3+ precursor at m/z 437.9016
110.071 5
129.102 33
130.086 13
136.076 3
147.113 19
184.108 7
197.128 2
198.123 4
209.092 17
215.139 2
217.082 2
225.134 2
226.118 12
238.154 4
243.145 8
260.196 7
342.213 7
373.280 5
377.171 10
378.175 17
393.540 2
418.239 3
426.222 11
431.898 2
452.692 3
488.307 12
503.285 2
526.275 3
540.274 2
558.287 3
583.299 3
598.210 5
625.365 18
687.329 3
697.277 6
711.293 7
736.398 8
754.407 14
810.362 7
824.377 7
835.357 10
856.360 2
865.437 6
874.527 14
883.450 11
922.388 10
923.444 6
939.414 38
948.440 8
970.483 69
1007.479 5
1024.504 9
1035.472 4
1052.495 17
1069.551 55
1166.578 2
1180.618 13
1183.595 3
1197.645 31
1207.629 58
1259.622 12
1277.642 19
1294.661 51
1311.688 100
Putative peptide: NKVSEEHDILK
P(correct): 0.99
Modified residues: none
Molecular formula: C56H94N16O20
Backbone bonds with an ion: 10 of 10
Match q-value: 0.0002
Species: Mus musculus
Measured neutral mass: 1310.683 Da
Ion assignments: 1311.688 precursor | 970.483 y8 | 1069.551 y9 | 939.414 b8 | 129.102 y1-H2O | 1197.645 y10 | 147.113 y1 | 625.365 y5 | 1052.495 b9 | 754.407 y6 | 130.086 y1-NH3 | 1180.618 y10-NH3 | 488.307 y4 | 226.118 b2-NH3 | 883.450 y7 | 922.388 b8-NH3 | 1024.504 a9 | 736.398 y6-H2O | 243.145 b2 | 260.196 y2 | 342.213 b3 | 865.437 y7-H2O | 110.071 Imm-H | 373.280 y3 | 1035.472 b9-NH3 | 583.299 b10^2+ | 558.287 b5 | 526.275 y9-H2O^2+ | 687.329 b6 | 431.898 precursor-H2O^3+ | 225.134 b2-H2O | 540.274 b5-H2O | 217.082 int(SE)

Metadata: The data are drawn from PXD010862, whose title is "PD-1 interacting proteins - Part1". Derived from Mus musculus. Experimental condition: material: CD4+ effector T cells; extract: Strep-Tactin affinity purification of PD-1 complexes. Proteins were proteolysed with trypsin. Mass spectrometer: Orbitrap Fusion Lumos. Multiply charged fragments may be listed at their singly charged m/z, since the data were charge-deconvoluted.